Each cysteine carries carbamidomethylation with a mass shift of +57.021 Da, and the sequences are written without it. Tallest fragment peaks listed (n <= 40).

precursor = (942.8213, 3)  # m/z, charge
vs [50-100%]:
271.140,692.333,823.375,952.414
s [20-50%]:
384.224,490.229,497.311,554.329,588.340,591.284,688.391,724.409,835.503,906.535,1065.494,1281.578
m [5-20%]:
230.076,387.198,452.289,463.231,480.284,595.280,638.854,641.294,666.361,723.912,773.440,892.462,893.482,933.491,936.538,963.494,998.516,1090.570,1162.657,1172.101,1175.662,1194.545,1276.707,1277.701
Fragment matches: 463.23 (y4) | 591.28 (y5) | 692.33 (y6) | 823.38 (y7) | 952.41 (y8) | 1065.49 (y9) | 1194.55 (y10) | 1281.58 (y11) | 641.29 (y11^2+) | 271.14 (b3) | 384.22 (b4) | 497.31 (b5) | 554.33 (b6) | 835.50 (b9) | 906.54 (b10) | 1162.66 (b13) | 1276.71 (b15) | 480.28 (b5-NH3) | 1277.70 (b15 isotope)
Proposed sequence: NGVILGPAIAANAGGVAVSELEMTQNSSR (prob. 99%)
Modifications: none
Theoretical neutral mass: 2825.4342 Da
Precursor mass error: +2.8 ppm
Backbone bonds with an ion: 16 of 28
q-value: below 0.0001
Observed mass: 2825.442 Da

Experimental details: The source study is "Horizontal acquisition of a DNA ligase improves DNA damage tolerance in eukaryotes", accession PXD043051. Sample source (organism): Adineta vaga. Recorded for this sample: material: whole animal soluble protein extract. Enzyme: trypsin. MS/MS acquired on timsTOF Pro.